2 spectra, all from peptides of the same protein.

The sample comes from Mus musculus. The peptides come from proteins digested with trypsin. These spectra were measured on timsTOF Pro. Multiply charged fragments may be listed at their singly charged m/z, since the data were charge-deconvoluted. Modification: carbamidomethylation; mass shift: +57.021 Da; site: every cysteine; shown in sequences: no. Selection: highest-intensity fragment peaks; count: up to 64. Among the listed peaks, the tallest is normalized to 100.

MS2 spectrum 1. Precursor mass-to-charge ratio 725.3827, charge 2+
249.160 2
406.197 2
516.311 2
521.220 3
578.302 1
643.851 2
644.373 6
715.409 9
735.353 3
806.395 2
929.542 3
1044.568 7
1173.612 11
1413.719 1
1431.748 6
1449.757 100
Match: YLEDK[hydroxyisobutyryl]AQELVR
How sure: 90%
Assigned peaks:
a2: 249.160
b3: 406.197
y4: 516.311
b4: 521.220
y9-H2O 2+: 578.302
y10 2+: 643.851
y5: 644.373
y6: 715.409
b5: 735.353
b6: 806.395
y7: 929.542
y8: 1044.568
y9: 1173.612
p: 1449.757

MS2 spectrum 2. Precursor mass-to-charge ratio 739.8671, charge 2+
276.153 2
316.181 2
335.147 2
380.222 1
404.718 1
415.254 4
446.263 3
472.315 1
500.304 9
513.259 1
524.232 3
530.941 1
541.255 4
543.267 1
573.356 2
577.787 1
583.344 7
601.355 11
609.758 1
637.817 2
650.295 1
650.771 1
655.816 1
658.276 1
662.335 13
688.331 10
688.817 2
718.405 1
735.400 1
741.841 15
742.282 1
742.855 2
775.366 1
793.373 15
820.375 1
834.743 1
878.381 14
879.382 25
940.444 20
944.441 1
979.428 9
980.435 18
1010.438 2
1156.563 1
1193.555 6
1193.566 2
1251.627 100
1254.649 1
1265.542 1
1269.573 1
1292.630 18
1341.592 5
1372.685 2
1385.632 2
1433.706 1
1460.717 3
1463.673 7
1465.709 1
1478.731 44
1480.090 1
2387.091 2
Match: SVVK[hydroxyisobutyryl]TPMTDVCR
How sure: 90%
Assigned peaks:
y2: 335.147
b4: 500.304
a5: 573.356
b5-H2O: 583.344
b5: 601.355
y10-H2O 2+: 637.817
y5: 650.295
y7: 878.381
y8: 979.428
y9: 1193.566
y10: 1292.630
p: 1478.731

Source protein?
Laminin subunit beta-1 (Lamb1, P02469).